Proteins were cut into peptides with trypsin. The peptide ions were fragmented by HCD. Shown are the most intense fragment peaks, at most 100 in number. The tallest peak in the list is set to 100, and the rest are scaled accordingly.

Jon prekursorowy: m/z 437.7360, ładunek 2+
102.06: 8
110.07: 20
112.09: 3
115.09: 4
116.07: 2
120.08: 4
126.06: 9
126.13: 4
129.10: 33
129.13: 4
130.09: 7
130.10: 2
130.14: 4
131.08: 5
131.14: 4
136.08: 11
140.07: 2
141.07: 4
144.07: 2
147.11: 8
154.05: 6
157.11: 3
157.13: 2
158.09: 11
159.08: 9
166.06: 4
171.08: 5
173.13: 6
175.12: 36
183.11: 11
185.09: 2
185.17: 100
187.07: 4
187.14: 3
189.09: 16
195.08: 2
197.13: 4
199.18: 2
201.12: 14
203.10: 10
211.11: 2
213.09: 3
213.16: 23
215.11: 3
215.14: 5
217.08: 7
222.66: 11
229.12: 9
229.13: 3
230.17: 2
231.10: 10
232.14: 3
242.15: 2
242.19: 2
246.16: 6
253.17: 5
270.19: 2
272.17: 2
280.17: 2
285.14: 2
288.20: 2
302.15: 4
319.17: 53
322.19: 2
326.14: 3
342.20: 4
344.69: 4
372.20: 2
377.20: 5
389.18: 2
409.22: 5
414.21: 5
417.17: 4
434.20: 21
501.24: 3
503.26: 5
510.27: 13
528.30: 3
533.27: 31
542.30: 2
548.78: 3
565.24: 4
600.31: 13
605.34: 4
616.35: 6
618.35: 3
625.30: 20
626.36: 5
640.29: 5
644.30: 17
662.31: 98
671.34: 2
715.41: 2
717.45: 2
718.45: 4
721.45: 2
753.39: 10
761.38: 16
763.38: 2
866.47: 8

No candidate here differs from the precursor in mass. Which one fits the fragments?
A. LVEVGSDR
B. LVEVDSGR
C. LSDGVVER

B. Matched b and y fragment ions: 7 for A, 9 for B and 3 for C.

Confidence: firm
Explained peaks: E immonium (102.06), R-NH3 immonium (112.09), y1-H2O (157.11), y1-NH3 (158.09), y1 (175.12), a2 (185.17), int. VE-CO (201.12), int. VE-H2O (211.11), b2 (213.16), y2-NH3 (215.11), int. VE (229.12), y2 (232.14), y3-NH3 (302.15), y3 (319.17), b3 (342.20), y4-NH3 (417.17), y4 (434.20), y5 (533.27), y6-H2O (644.30), y6 (662.31), y7 (761.38)